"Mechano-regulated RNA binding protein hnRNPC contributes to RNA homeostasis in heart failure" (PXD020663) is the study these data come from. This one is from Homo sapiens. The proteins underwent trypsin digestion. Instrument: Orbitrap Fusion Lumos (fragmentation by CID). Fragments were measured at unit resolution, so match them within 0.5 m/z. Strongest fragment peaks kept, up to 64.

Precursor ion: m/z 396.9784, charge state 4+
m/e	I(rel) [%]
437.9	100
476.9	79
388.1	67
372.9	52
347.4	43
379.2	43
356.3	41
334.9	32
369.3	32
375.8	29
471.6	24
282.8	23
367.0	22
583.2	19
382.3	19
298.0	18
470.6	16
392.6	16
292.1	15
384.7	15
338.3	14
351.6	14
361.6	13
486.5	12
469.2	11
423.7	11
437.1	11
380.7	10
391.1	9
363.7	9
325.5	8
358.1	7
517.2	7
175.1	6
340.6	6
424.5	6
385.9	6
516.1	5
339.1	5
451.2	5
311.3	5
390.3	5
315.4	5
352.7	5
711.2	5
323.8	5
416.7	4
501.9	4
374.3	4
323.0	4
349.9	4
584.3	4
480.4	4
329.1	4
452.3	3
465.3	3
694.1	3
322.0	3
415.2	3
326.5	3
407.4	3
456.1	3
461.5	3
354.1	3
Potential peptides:
#1 (+304.21)-K(+304.21)HQNMYR - 98%
Modifications: a TMTpro tag on the N-terminus and a TMTpro tag on K1 | Monoisotopic mass: 1583.8852 Da | Mass error: -0.4 ppm | Intensity explained: 32% | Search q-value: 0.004 | Species: Homo sapiens
Peak identities: b2^2 437.9; b4^3 372.9; y5^2 356.3; b1^2 369.3; y4 583.2; parent-H2O^4 392.6; y4^2 292.1; y2 338.3; y3 469.2; y1 175.1; y5 711.2; y4 M+1 584.3